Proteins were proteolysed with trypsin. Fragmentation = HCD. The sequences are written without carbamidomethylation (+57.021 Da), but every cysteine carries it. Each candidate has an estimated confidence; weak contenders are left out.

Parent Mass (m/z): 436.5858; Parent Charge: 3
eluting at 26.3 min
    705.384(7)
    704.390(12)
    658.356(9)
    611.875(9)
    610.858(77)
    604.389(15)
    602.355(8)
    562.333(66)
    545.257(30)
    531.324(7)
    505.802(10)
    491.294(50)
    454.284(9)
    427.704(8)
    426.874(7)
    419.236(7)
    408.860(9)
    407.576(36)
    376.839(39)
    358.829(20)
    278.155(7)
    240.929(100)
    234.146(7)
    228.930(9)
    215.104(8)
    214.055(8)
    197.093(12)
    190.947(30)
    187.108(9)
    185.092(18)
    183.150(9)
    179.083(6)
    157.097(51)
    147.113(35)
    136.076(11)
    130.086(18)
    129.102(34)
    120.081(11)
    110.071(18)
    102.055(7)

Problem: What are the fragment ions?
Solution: y1 147.113, y2 234.146, y4 491.294, y9^2+ 562.333, y10^2+ 610.858, y10^3+ 407.576, b2 185.092, b4 454.284, y1-18 129.102, y1-17 130.086, y10-17^2+ 602.355, a2 157.097, immonium Y 136.076

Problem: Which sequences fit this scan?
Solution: {"SPIRYSITRSK": "99%"}